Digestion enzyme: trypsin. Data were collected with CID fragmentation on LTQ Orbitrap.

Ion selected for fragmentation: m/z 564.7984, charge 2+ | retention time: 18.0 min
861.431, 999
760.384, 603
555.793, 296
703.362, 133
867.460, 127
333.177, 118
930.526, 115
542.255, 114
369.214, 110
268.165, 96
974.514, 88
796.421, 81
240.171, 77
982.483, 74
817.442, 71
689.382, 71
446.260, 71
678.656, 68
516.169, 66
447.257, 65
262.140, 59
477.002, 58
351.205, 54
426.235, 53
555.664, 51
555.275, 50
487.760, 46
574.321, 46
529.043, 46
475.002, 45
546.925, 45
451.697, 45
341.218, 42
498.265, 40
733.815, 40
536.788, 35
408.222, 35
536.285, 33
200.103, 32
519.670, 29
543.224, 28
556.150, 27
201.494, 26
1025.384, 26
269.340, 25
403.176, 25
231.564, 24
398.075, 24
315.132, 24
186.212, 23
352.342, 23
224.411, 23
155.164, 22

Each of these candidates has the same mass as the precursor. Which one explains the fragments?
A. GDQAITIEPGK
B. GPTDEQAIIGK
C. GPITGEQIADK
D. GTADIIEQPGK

C (GPITGEQIADK). Compare the matched b and y ions: 2 for A, 4 for B, 17 for C and 2 for D.

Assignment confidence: 0.99
Fragment matches: 262.140 is y(2), 333.177 is y(3), 446.260 is y(4), 574.321 is y(5), 703.362 is y(6), 760.384 is y(7), 861.431 is y(8), 974.514 is y(9), 487.760 is y(9)(2+), 536.285 is y(10)(2+), 268.165 is b(3), 369.214 is b(4), 426.235 is b(5), 555.275 is b(6), 796.421 is b(8), 867.460 is b(9), 982.483 is b(10), 351.205 is b(4)-18, 408.222 is b(5)-18, 240.171 is a(3), 341.218 is a(4), 555.793 is precursor-18(2+), 315.132 is internal GEQ, 536.788 is y(10)(2+)+i